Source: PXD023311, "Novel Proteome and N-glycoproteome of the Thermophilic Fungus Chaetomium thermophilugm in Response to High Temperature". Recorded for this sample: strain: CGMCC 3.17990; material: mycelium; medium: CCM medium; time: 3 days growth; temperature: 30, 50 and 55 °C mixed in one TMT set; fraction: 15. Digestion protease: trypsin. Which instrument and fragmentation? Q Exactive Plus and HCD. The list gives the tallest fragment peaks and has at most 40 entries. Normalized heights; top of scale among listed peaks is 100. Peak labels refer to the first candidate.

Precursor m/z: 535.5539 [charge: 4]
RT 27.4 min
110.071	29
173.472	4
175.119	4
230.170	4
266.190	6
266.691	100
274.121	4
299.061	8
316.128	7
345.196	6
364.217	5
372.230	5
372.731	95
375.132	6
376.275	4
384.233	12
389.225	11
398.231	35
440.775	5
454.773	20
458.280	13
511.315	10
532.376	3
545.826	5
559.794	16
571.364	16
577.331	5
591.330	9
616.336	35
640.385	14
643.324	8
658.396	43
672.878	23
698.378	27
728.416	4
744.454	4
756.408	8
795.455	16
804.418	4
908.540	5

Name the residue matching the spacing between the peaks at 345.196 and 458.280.
Between the peaks lies a gap of 113.084, matching leucine or isoleucine (L/I), for which the residue mass is 113.084.

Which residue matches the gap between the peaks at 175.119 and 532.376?
The gap amounts to 357.257; the matching residue is lysine (K) with a TMT 6/10/11-plex tag at residue mass 357.258.

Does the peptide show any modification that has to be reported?
Yes, specifically a TMT 6/10/11-plex tag on the N-terminus, carbamidomethylation on C8 and a TMT 6/10/11-plex tag on K13.

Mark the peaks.
y1	175.12
y2	532.38
y2^2+	266.69
y4	744.45
y4^2+	372.73
y7^2+	559.79
y8^2+	616.34
y9^2+	672.88
b1	345.20
b2	458.28
b3	571.36
b4	658.40
b5	795.46
b5^2+	398.23
b6	908.54
b6^2+	454.77
b7^2+	511.32
b8^2+	591.33
b10^2+	698.38
b12^2+	804.42
y4-NH3^2+	364.22
b4-H2O	640.39
b5-H2O^2+	389.23
LC(cam) internal	274.12
C(cam)VD internal	375.13
imm. H	110.07
tag ion	230.17

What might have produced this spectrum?
  (tmt)-DLISHLLC(cam)VDPDK(tmt)R	99%

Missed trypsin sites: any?
The peptide has 1, after K13.

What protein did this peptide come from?
Serine/threonine-protein kinase-like protein (CTHT_0055480, G0SC09, Chaetomium thermophilum), residues 362 to 375.

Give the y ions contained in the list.
y1, y2, y4, y7, y8 and y9.